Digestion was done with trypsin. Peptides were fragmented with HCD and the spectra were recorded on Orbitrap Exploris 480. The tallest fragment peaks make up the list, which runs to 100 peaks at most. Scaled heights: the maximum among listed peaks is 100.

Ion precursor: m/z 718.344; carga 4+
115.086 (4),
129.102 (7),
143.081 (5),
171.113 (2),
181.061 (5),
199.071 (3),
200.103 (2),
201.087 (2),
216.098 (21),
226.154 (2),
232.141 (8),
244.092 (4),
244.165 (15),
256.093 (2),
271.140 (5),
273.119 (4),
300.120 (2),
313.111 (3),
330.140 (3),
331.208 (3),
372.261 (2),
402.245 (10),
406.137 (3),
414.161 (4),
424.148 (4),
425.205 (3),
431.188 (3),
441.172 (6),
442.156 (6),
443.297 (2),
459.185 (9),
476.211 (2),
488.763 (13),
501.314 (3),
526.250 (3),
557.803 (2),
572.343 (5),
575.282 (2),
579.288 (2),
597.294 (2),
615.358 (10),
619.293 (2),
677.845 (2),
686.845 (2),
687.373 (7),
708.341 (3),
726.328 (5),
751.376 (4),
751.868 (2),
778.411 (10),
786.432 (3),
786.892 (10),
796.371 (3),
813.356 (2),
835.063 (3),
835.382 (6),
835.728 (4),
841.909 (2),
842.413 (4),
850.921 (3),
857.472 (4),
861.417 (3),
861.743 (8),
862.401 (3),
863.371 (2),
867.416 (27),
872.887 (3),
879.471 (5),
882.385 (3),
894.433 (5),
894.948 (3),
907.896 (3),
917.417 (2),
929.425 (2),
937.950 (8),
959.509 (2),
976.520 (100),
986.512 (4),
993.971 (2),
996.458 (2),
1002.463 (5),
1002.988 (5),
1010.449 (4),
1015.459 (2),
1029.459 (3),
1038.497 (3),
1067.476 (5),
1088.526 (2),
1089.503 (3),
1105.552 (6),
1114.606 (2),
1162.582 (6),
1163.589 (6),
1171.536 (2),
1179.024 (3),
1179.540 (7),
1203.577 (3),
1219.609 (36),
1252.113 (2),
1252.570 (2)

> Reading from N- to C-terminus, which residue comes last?
Lysine (K)

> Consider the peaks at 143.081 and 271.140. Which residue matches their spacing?
The spacing of 128.059 matches glutamine (Q), whose residue mass is 128.059.

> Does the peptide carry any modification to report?
No, there is none to report.

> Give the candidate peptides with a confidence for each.
AAQPPTETAESSQAEEEKEAVDEAKPK
Probability correct: 99%

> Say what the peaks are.
a(2)+ = 115.086, y(1)-H2O+ = 129.102, b(2)+ = 143.081, y(2)-H2O+ = 226.154, y(2)+ = 244.165, b(3)+ = 271.140, y(3)+ = 372.261, internal-PPTE = 425.205, y(4)+ = 443.297, internal-PPTET = 526.250, y(10)++ = 557.803, y(5)+ = 572.343, y(12)-H2O++ = 677.845, y(12)++ = 686.845, y(6)+ = 687.373, y(13)++ = 751.376, y(7)+ = 786.432, y(14)++ = 786.892, b(8)+ = 796.371, y(23)+++ = 835.063, y(15)-H2O++ = 841.909, y(15)-NH3++ = 842.413, y(15)++ = 850.921, y(8)+ = 857.472, b(9)+ = 867.416, y(16)++ = 894.433, y(17)-NH3++ = 929.425, y(17)++ = 937.950, y(9)+ = 986.512, y(18)-NH3++ = 993.971, b(10)+ = 996.458, y(18)++ = 1002.463, y(19)-NH3++ = 1029.459, y(20)++ = 1088.526, y(10)+ = 1114.606, y(22)++ = 1203.577
Further peaks fit a co-eluting peptide: SQGGEPTYNVAVGR (2+), giving b(2)+ = 216.098, y(2)+ = 232.141, b(3)+ = 273.119, b(4)+ = 330.140, y(3)+ = 331.208, y(4)+ = 402.245, b(5)+ = 459.185, y(5)+ = 501.314, y(6)+ = 615.358, y(8)+ = 879.471, y(9)+ = 976.520, y(11)+ = 1162.582, y(12)+ = 1219.609